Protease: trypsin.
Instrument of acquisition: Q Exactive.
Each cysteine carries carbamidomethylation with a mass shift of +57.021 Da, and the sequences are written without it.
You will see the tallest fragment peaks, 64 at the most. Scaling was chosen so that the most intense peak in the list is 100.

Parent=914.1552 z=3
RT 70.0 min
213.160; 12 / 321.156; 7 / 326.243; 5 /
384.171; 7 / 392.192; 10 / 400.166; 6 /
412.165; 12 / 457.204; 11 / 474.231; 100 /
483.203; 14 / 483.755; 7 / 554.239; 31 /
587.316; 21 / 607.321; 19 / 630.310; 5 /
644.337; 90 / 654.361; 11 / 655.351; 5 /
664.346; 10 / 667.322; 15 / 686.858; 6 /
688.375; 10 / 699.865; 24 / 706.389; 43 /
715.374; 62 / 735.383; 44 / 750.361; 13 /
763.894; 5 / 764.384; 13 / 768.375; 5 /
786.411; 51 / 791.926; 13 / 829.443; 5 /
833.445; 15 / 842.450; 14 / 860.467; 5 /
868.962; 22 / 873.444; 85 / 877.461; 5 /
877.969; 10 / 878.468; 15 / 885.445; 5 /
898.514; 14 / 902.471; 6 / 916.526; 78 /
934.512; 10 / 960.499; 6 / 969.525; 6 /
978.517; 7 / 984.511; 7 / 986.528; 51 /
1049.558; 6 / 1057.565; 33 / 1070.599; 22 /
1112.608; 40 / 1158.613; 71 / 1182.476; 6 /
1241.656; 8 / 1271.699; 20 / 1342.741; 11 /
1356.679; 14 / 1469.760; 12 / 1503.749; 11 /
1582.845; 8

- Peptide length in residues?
  Number of residues: 28.

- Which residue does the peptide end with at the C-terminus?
  Arginine (R).

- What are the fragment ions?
  - 474.231: y(4)
- 587.316: y(5)
- 644.337: y(6)
- 715.374: y(7)
- 786.411: y(8)
- 873.444: y(9)
- 986.528: y(10)
- 1057.565: y(11)
- 1158.613: y(12)
- 1271.699: y(13)
- 1342.741: y(14)
- 607.321: b(6)
- 706.389: b(7)
- 916.526: b(9)
- 1070.599: b(11)
- 664.346: b(13)^2
- 699.865: b(14)^2
- 1469.760: b(15)
- 735.383: b(15)^2
- 1582.845: b(16)
- 791.926: b(16)^2
- 842.450: b(17)^2
- 877.969: b(18)^2
- 934.512: b(19)^2
- 457.204: y(4)-NH3
- 960.499: y(20)-H2O^2
- 688.375: b(7)-H2O
- 898.514: b(9)-H2O
- 833.445: b(17)-H2O^2
- 868.962: b(18)-H2O^2
- 400.166: internal-PCAA
- 412.165: internal-PGPC
- 483.203: internal-PGPCA
- 554.239: internal-PGPCAA
- 878.468: b(18)^2 iso1

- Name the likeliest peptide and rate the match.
  1. EAGIHVVPLPGPCAAITALSAAGLPSDR: confident

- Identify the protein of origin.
  Ribosomal RNA small subunit methyltransferase I (rsmI, A0A6L9JMC6), residues 111 to 138.

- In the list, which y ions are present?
  y4, y5, y6, y7, y8, y9, y10, y11, y12, y13 and y14.

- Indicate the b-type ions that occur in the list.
  b6, b7, b9, b11, b13, b14, b15, b16, b17, b18 and b19.

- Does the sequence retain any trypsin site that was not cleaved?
  No.